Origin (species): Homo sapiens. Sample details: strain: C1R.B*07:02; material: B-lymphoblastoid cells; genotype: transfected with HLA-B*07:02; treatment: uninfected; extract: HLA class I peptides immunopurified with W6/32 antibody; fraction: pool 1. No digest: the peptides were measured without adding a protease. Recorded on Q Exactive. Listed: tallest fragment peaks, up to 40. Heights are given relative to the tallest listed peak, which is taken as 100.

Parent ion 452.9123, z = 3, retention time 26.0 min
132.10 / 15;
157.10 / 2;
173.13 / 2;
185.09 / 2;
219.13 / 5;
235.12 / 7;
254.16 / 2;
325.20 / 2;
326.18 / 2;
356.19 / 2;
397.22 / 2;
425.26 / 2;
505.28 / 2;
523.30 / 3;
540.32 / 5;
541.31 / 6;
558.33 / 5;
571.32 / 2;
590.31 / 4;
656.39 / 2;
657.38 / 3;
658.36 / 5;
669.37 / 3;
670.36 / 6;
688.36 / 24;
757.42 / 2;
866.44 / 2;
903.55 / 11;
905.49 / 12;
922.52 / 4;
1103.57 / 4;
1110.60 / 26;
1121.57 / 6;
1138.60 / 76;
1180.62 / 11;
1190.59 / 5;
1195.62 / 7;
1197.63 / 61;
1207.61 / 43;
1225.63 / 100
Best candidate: SPRLSQPRSESL
Certainty: confident
Close rivals: none
Theoretical neutral mass: 1355.7157 Da | Mass error: -0.5 ppm | Matched intensity: 83% | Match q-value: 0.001 | Source protein: Voltage-gated delayed rectifier potassium channel KCNH4 (KCNH4, Q9UQ05) | Residues the ladder does not order: S1-P2, R3-S5, P7-R8
Fragment assignments:
132.10 / 15 [y1];
157.10 / 2 [a2];
173.13 / 2 [n/a];
185.09 / 2 [b2];
219.13 / 5 [y2];
235.12 / 7 [n/a];
254.16 / 2 [PR internal];
325.20 / 2 [n/a];
326.18 / 2 [b6-H2O²⁺];
356.19 / 2 [n/a];
397.22 / 2 [n/a];
425.26 / 2 [n/a];
505.28 / 2 [b9²⁺];
523.30 / 3 [b5-H2O];
540.32 / 5 [n/a];
541.31 / 6 [b5];
558.33 / 5 [n/a];
571.32 / 2 [n/a];
590.31 / 4 [n/a];
656.39 / 2 [n/a];
657.38 / 3 [n/a];
658.36 / 5 [n/a];
669.37 / 3 [b6];
670.36 / 6 [y6-H2O];
688.36 / 24 [y6];
757.42 / 2 [n/a];
866.44 / 2 [n/a];
903.55 / 11 [n/a];
905.49 / 12 [b8-NH3];
922.52 / 4 [b8];
1103.57 / 4 [n/a];
1110.60 / 26 [a10];
1121.57 / 6 [b10-NH3];
1138.60 / 76 [b10];
1180.62 / 11 [n/a];
1190.59 / 5 [n/a];
1195.62 / 7 [n/a];
1197.63 / 61 [a11];
1207.61 / 43 [b11-H2O];
1225.63 / 100 [b11]